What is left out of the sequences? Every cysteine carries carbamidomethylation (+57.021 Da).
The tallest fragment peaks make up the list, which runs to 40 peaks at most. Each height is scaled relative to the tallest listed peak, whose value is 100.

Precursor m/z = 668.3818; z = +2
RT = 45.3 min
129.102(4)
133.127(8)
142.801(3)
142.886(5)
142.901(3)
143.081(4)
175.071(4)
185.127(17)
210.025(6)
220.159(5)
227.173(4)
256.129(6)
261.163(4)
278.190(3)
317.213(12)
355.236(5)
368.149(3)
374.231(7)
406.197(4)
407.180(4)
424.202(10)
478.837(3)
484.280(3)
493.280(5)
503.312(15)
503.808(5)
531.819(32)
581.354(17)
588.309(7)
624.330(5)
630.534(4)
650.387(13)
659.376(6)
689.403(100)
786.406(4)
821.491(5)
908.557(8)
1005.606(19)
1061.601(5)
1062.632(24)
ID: SSVGPSK(+4)PVSQPR(+6)
Reliability: very strong, 99%
Mods: a SILAC label on K7 and a heavy SILAC label on R13; Chemical formula: C50[13C]6H92[2H]4N18O19; Matched intensity: 67%; Backbone bonds with an ion: 7 of 12
Ion assignments:
278.190 y2
493.280 y4
689.403 y6
908.557 y8
1005.606 y9
503.312 y9++
1062.632 y10
531.819 y10++
581.354 y11++
175.071 b2
261.163 y2-NH3
256.129 b3-H2O
659.376 parent-H2O++
220.159 internal-SK(+4)
317.213 internal-PSK(+4)
374.231 internal-GPSK(+4)

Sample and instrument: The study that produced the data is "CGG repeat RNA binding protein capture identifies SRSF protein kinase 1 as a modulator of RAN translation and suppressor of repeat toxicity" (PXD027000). The specimen is from Homo sapiens. The sample: strain: HEK293T; material: cells; extract: FLAG pull-down of PP7-tagged RNA. Digestion: trypsin. Mass spectrometer Orbitrap Fusion, fragmentation HCD.